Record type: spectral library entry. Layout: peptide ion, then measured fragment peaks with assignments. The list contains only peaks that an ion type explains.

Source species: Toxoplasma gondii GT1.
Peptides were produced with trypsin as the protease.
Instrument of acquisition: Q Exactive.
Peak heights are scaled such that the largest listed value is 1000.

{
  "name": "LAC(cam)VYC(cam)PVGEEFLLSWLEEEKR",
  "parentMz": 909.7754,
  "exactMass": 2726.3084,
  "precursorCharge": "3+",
  "mass": [197.13,201.12,232.07,232.11,254.15,260.10,303.21,324.10,331.14,345.16,357.16,383.19,416.23,423.17,432.25,444.22,512.24,561.30,607.29,659.30,690.34,803.43,882.94,971.99,981.01,989.51,1052.51,1061.02,1076.54,1142.56,1189.62,1302.70,1449.78,1578.81,1764.89,1961.01],
  "I": [115,70,88,422,505,241,181,175,145,787,186,178,74,198,116,133,101,165,90,79,288,323,148,77,1000,344,121,363,942,194,599,347,304,198,442,275],
  "label": ["internal-PV","internal-LS","internal-AC(cam)","internal-C(cam)V-CO","internal-PVG","internal-C(cam)V","y_2","internal-YC(cam)","internal-AC(cam)V","b_3","internal-C(cam)PV","internal-PVGE","a_4","internal-C(cam)VY","y_3","b_4","internal-PVGEE","y_4","b_5","internal-PVGEEF","y_5","y_6","y_14 2+","y_16-H2O 2+","y_16 2+","y_7","y_17-NH3 2+","y_17 2+","y_8","y_18 2+","y_9","y_10","y_11","y_12","y_14","y_16"]
}
Reliability: 0.99

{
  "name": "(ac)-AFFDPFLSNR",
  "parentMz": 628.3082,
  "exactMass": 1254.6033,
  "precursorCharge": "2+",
  "mass": [120.08,175.12,217.13,243.11,245.13,261.12,263.10,267.15,295.14,358.21,367.20,376.19,410.17,489.28,636.35,716.38,733.40,995.49],
  "I": [943,58,55,32,42,182,29,127,40,30,81,104,138,93,82,66,1000,49],
  "label": ["imm(F)","y_1","internal-PF-CO","b_2-H2O","internal-PF","b_2","internal-FD","internal-FF-CO","internal-FF","internal-PFL","y_6 2+","y_3","internal-FFD","y_4","y_5","y_6-NH3","y_6","y_8"]
}
Reliability: 0.99